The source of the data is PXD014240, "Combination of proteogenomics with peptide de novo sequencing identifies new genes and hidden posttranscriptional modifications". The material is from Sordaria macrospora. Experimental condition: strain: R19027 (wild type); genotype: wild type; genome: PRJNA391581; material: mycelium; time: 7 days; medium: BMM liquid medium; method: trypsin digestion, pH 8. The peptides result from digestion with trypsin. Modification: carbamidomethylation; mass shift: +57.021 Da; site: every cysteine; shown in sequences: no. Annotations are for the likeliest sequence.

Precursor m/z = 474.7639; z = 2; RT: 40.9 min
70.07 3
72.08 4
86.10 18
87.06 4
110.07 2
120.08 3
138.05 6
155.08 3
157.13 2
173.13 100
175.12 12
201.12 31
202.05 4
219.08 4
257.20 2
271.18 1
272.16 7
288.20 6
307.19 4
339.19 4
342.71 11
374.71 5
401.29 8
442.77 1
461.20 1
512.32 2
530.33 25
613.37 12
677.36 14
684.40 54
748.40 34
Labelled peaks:
- y1, 175.12
- y2, 288.20
- y3, 401.29
- y4, 530.33
- y5, 677.36
- y5^2, 339.19
- y6, 748.40
- y6^2, 374.71
- b2, 201.12
- b3, 272.16
- y2-NH3, 271.18
- y4-H2O, 512.32
- y5-CH4SO, 613.37
- y5-CH4SO^2, 307.19
- y6-CH4SO, 684.40
- y6-CH4SO^2, 342.71
- a2, 173.13
- prec-CH4SO^2, 442.77
- int(AM[Oxidation]), 219.08
- int(LAM[Oxidation]E), 461.20
- Imm-L/I, 86.10
Rank 1: SLAM[Oxidation]EILR
Probability: 99%
Mods: oxidation on M4; Formula: C40H73N11O13S; Precursor error: +2.4 ppm; Intensity explained: 92%; Protein match: Aminoglycoside phosphotransferase domain-containing protein (SMACR_00674, A0A8S8ZZA1); Location: 6-13; Protein's organism: Sordaria macrospora; Precursor neutral mass: 947.513 Da; Order not shown by the fragments: S1-L2